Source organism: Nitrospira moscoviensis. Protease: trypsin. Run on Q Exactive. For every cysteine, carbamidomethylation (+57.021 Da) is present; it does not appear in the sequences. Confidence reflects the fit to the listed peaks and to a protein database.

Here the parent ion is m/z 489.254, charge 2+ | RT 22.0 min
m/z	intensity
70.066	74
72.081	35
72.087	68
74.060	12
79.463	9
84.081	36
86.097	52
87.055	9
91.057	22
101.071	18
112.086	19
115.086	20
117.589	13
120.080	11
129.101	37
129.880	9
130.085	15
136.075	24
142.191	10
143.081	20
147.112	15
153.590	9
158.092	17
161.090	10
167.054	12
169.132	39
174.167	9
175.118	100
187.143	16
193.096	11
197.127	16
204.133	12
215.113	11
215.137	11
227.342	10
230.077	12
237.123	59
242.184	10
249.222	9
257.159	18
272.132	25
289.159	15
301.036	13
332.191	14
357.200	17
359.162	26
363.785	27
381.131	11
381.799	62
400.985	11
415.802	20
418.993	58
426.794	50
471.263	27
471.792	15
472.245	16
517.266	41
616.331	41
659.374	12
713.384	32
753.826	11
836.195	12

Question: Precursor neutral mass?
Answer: By the relation M = (m/z − 1.00728) × 2, M is 976.493 Da.

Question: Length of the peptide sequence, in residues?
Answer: 8 residues long.

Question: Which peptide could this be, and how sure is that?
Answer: TYPVVENR
Reliability: almost certain

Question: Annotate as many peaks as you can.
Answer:
175.118,y1
289.159,y2
517.266,y4
616.331,y5
713.384,y6
357.200,y6++
158.092,y1-NH3
272.132,y2-NH3
74.060,a1
237.123,a2
70.066,imm P
72.081,imm V
87.055,imm N
112.086,imm R-NH3
136.075,imm Y